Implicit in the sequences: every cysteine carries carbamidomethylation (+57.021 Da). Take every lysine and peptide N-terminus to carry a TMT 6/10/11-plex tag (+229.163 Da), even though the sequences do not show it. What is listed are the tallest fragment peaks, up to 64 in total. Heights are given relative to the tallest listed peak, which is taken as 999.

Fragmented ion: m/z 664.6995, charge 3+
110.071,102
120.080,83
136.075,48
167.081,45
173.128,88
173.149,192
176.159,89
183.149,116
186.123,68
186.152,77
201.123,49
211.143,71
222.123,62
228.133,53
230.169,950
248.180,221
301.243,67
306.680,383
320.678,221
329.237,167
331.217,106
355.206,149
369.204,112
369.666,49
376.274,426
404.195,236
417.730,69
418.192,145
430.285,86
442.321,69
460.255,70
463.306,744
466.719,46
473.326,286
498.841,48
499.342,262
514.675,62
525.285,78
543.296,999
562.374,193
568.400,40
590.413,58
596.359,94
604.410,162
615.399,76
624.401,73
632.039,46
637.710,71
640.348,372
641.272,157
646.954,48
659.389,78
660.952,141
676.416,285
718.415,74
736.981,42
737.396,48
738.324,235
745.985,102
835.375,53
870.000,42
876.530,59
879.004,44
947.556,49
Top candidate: TET[+79.9663]PPPLASLNVSK, 0.99
Modified residues: phosphorylation on T3 | Mass error: +1.0 ppm | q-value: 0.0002 | Precursor neutral mass: 1991.077 Da
Annotation:
b3-H3PO4 543.30
cleaved tag 230.17
y2 463.31
y1 376.27
b4-H3PO4 640.35
y4 676.42
b4 738.32
y3 562.37
b3 641.27
b1 331.22
y4-NH3 659.39
b2 460.26
y6 876.53
b5 835.38
b5-H3PO4 737.40
prec-H3PO4+++ 632.04

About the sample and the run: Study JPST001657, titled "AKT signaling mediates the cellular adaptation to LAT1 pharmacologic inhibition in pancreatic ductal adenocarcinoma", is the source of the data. Source species: Homo sapiens. Proteins were digested with trypsin. The instrument in this experiment was Q Exactive.